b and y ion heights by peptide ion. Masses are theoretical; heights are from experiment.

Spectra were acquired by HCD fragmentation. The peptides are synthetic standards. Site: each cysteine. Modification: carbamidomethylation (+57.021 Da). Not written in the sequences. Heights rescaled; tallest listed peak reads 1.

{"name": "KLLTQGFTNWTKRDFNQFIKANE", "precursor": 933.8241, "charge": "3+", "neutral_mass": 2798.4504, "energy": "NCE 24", "productMz": [242.186, 333.140, 355.270, 456.318, 461.235, 574.320, 584.377, 1040.042, 1108.548, 1113.576, 1170.118, 1172.577, 1223.101, 1234.166, 1279.643, 1336.185], "ab": [0.296, 0.188, 0.313, 0.151, 1.000, 0.181, 0.168, 0.230, 0.575, 0.541, 0.952, 0.200, 0.572, 0.267, 0.435, 0.220], "ion": ["b2", "y3", "b3", "b4", "y4", "y5", "b5", "b17(2+)", "y18(2+)", "b18(2+)", "b19(2+)", "y19(2+)", "y20(2+)", "b20(2+)", "y21(2+)", "y22(2+)"]}

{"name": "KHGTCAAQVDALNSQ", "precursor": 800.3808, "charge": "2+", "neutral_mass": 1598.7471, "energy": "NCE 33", "productMz": [147.076, 234.108, 266.161, 323.183, 348.151, 363.671, 424.230, 427.701, 477.235, 532.273, 534.748, 570.267, 584.261, 626.809, 647.299, 655.298, 683.830, 726.335, 727.346, 746.368, 854.394, 953.462, 1068.489, 1139.526, 1252.610, 1366.653], "ab": [0.806, 1.000, 0.213, 0.051, 0.288, 0.048, 0.059, 0.383, 0.164, 0.029, 0.895, 0.828, 0.087, 0.179, 0.012, 0.184, 0.100, 0.344, 0.170, 0.013, 0.370, 0.275, 0.262, 0.381, 0.296, 0.080], "ion": ["y1", "y2", "b2", "b3", "y3", "b7(2+)", "b4", "b8(2+)", "b9(2+)", "y5", "b10(2+)", "b11(2+)", "b5", "b12(2+)", "y6", "b6", "b13(2+)", "b7", "b14(2+)", "y7", "b8", "b9", "b10", "b11", "b12", "b13"]}

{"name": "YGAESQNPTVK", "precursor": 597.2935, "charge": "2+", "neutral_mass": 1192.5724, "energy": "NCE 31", "productMz": [147.113, 221.092, 246.181, 292.129, 347.229, 387.211, 421.172, 444.282, 487.251, 508.204, 515.762, 558.325, 636.262, 686.383, 750.305, 773.415, 902.458, 948.406, 973.495, 1030.516, 1047.474], "ab": [0.196, 0.953, 0.115, 0.436, 0.051, 0.031, 0.133, 0.599, 0.058, 0.041, 0.031, 0.365, 0.014, 0.320, 0.056, 1.000, 0.536, 0.011, 0.377, 0.703, 0.017], "ion": ["y1", "b2", "y2", "b3", "y3", "y7(2+)", "b4", "y4", "y9(2+)", "b5", "y10(2+)", "y5", "b6", "y6", "b7", "y7", "y8", "b9", "y9", "y10", "b10"]}

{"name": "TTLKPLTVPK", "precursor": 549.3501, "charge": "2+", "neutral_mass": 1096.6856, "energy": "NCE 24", "productMz": [147.113, 203.103, 244.166, 316.187, 343.234, 391.760, 444.282, 448.302, 476.297, 498.826, 541.334, 654.419, 755.466, 782.513, 854.535, 895.598], "ab": [0.067, 0.118, 1.000, 0.037, 0.044, 0.023, 0.066, 0.192, 0.009, 0.098, 0.008, 0.551, 0.058, 0.154, 0.591, 0.157], "ion": ["y1", "b2", "y2", "b3", "y3", "y7(2+)", "y4", "y8(2+)", "b9(2+)", "y9(2+)", "b5", "y6", "b7", "y7", "b8", "y8"]}

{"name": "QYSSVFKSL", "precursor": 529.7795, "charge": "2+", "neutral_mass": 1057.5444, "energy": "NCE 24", "productMz": [132.102, 219.134, 292.129, 347.229, 384.219, 494.297, 593.366, 680.398, 767.430], "ab": [0.394, 0.712, 0.294, 0.340, 0.113, 1.000, 0.326, 0.247, 0.829], "ion": ["y1", "y2", "b2", "y3", "y7(2+)", "y4", "y5", "y6", "y7"]}

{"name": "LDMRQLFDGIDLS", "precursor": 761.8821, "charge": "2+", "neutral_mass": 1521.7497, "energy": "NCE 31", "productMz": [106.050, 219.134, 229.118, 334.161, 360.159, 379.205, 452.739, 504.266, 510.253, 516.260, 538.763, 582.306, 595.305, 644.318, 652.819, 757.403, 766.362, 904.471, 1019.498, 1076.519, 1163.605, 1189.603, 1304.630], "ab": [0.023, 0.440, 0.707, 0.093, 0.012, 0.014, 0.027, 0.016, 0.180, 0.137, 0.304, 0.022, 0.070, 0.233, 0.336, 0.522, 0.021, 0.572, 0.450, 0.951, 0.013, 0.447, 1.000], "ion": ["y1", "y2", "b2", "y3", "b3", "b6(2+)", "b7(2+)", "y5", "b8(2+)", "b4", "b9(2+)", "y10(2+)", "b10(2+)", "b5", "b11(2+)", "b6", "y7", "b7", "b8", "b9", "y10", "b10", "b11"]}

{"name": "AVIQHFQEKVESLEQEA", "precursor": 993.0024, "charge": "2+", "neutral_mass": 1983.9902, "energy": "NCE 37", "productMz": [171.113, 219.098, 284.197, 347.156, 412.255, 549.314, 590.827, 655.349, 696.383, 824.441, 953.484, 1081.579, 1180.647, 1309.690, 1573.749], "ab": [0.758, 0.069, 0.509, 0.095, 0.119, 0.952, 0.146, 0.093, 0.744, 0.532, 1.000, 0.300, 0.150, 0.135, 0.066], "ion": ["b2", "y2", "b3", "y3", "b4", "b5", "b10(2+)", "b11(2+)", "b6", "b7", "b8", "b9", "b10", "b11", "y13"]}

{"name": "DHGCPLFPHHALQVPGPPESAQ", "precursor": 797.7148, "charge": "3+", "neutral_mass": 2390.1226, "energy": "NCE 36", "productMz": [147.076, 218.114, 253.093, 305.146, 310.115, 340.645, 470.145, 531.235, 531.241, 567.198, 599.764, 628.294, 635.283, 680.282, 691.825, 734.371, 755.854, 782.368, 805.388, 827.350, 853.915, 881.436, 882.425, 924.403, 1061.462, 1198.521, 1269.558, 1330.675, 1382.642, 1467.734, 1510.701, 1609.769], "ab": [1.000, 0.280, 1.000, 0.074, 0.340, 0.018, 0.613, 0.252, 0.252, 0.036, 0.174, 0.660, 0.417, 0.171, 0.320, 0.023, 0.707, 0.375, 0.414, 0.399, 0.018, 0.030, 0.211, 0.025, 0.145, 0.059, 0.055, 0.017, 0.052, 0.015, 0.100, 0.062], "ion": ["y1", "y2", "b2", "y3", "b3", "b6(2+)", "b4", "b9(2+)", "y5", "b5", "b10(2+)", "y6", "b11(2+)", "b6", "b12(2+)", "y14(2+)", "b13(2+)", "y8", "b14(2+)", "b7", "b15(2+)", "y9", "b16(2+)", "b8", "b9", "b10", "b11", "y13", "b12", "y14", "b13", "b14"]}

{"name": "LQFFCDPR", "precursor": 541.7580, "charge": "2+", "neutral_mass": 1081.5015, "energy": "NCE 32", "productMz": [175.119, 242.150, 272.172, 347.652, 389.218, 547.229, 694.298, 841.366, 969.425], "ab": [0.070, 0.320, 1.000, 0.008, 0.050, 0.065, 0.139, 0.513, 0.026], "ion": ["y1", "b2", "y2", "y5(2+)", "b3", "y4", "y5", "y6", "y7"]}

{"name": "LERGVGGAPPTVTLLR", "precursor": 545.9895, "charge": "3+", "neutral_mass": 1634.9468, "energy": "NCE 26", "productMz": [175.119, 288.203, 335.188, 370.706, 400.255, 401.287, 419.233, 448.782, 467.759, 502.335, 518.283, 555.325, 567.817, 601.403, 612.346, 669.368, 702.451, 740.405, 799.504, 837.458, 896.556, 1035.558], "ab": [0.007, 0.005, 0.005, 0.040, 0.071, 0.008, 0.082, 1.000, 0.020, 0.078, 0.024, 0.008, 0.007, 0.047, 0.006, 0.049, 0.082, 0.869, 0.385, 0.008, 0.085, 0.007], "ion": ["y1", "y2", "b7(2+)", "b8(2+)", "y7(2+)", "y3", "b9(2+)", "y8(2+)", "b10(2+)", "y4", "b11(2+)", "b5", "b12(2+)", "y5", "b6", "b7", "y6", "b8", "y7", "b9", "y8", "b11"]}

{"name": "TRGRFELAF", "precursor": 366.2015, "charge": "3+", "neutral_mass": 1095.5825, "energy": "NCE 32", "productMz": [166.086, 236.143, 309.677, 374.198, 430.741, 466.259, 860.474], "ab": [1.000, 0.026, 0.071, 0.599, 0.162, 0.061, 0.022], "ion": ["y1", "b4(2+)", "b5(2+)", "b6(2+)", "b7(2+)", "b8(2+)", "b7"]}